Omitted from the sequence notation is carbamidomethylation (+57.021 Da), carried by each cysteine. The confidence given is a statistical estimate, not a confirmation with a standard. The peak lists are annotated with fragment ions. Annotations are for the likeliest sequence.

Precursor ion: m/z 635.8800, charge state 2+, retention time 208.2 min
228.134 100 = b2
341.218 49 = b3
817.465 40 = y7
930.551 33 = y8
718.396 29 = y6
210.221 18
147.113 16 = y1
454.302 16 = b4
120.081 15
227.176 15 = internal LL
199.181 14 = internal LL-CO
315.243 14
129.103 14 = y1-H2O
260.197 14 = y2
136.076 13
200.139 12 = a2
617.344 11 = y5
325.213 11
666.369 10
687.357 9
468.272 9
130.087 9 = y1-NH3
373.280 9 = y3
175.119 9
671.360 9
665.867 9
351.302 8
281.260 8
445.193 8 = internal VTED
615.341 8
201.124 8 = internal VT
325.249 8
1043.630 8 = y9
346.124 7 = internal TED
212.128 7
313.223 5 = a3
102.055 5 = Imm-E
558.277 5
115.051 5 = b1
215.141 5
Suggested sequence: (+43.01)-ALLLVTEDILK
How sure: strong, 90%
Modifications: carbamylation on the N-terminus
Share of listed intensity explained: 71%
Backbone bonds with an ion: 9 of 10
Species: Homo sapiens

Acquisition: Derived from Homo sapiens. Experimental condition: material: prostate tissue, formalin-fixed paraffin-embedded; method: Super-SILAC spike-in standard, SAX fractionation, Q Exactive; extract: whole cell protein extract, FASP digest. Enzyme used for proteolysis: trypsin. Fragmentation by HCD.